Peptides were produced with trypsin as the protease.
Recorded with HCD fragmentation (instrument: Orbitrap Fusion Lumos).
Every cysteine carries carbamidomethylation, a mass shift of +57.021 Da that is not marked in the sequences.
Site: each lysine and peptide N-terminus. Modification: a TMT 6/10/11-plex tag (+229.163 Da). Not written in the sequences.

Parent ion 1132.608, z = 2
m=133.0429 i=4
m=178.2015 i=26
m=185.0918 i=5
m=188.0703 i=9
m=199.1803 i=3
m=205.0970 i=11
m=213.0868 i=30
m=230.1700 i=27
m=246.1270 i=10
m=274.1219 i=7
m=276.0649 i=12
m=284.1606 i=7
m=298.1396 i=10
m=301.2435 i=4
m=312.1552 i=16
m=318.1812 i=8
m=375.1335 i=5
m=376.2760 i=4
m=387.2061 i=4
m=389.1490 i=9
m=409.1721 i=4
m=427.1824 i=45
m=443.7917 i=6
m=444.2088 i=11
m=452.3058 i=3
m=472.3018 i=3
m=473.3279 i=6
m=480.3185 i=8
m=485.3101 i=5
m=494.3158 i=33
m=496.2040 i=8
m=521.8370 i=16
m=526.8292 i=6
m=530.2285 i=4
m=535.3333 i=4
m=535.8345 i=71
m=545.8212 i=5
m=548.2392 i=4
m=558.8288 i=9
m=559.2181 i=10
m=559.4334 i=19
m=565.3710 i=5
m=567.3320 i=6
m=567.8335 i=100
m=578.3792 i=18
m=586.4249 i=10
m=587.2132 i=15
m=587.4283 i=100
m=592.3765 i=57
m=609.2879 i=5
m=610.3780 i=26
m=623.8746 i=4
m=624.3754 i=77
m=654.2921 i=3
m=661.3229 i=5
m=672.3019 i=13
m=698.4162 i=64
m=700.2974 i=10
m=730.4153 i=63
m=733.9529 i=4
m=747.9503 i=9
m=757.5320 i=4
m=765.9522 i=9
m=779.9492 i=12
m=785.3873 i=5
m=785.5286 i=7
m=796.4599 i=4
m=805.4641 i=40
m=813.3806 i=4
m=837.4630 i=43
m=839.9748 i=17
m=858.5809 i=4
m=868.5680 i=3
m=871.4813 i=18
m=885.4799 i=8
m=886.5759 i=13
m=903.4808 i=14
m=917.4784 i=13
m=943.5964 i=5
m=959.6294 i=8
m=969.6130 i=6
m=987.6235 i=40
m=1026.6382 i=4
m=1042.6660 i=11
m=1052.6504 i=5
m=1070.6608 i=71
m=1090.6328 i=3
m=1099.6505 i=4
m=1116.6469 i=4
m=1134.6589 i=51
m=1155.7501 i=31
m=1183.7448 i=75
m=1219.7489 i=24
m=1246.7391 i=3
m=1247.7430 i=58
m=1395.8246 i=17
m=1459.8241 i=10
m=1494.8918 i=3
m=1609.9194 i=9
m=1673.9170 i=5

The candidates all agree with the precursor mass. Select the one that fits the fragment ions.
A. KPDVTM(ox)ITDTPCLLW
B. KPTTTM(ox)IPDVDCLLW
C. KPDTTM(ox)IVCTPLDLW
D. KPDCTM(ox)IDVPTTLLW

B

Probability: 99%
Fragment matches:
587.4283	b(1)
624.3754	b(7)²⁺
1183.7448	b(7)-CH4SO
1070.6608	b(6)-CH4SO
730.4153	b(9)²⁺
1247.7430	b(7)
1134.6589	b(6)
427.1824	PDVD internal
837.4630	b(11)²⁺
987.6235	b(5)
230.1700	whole tag
1219.7489	a(7)
559.4334	a(1)
1395.8246	b(9)-CH4SO
312.1552	PDV internal
587.2132	PDVDC internal
917.4784	b(12)²⁺
886.5759	b(4)
779.9492	b(10)²⁺
205.0970	y(1)
1459.8241	b(9)
700.2974	PDVDCL internal
389.1490	DCL internal
1609.9194	b(11)-CH4SO
318.1812	y(2)
959.6294	a(5)
785.5286	b(3)
969.6130	b(5)-H2O
661.3229	PTTTM(ox)I internal
375.1335	VDC internal
1673.9170	b(11)
387.2061	CLL internal
548.2392	PTTTM(ox) internal
858.5809	a(4)
133.0429	imm(C(cam))
1116.6469	b(6)-H2O
757.5320	a(3)
868.5680	b(4)-H2O
1494.8918	b(10)-CH4SO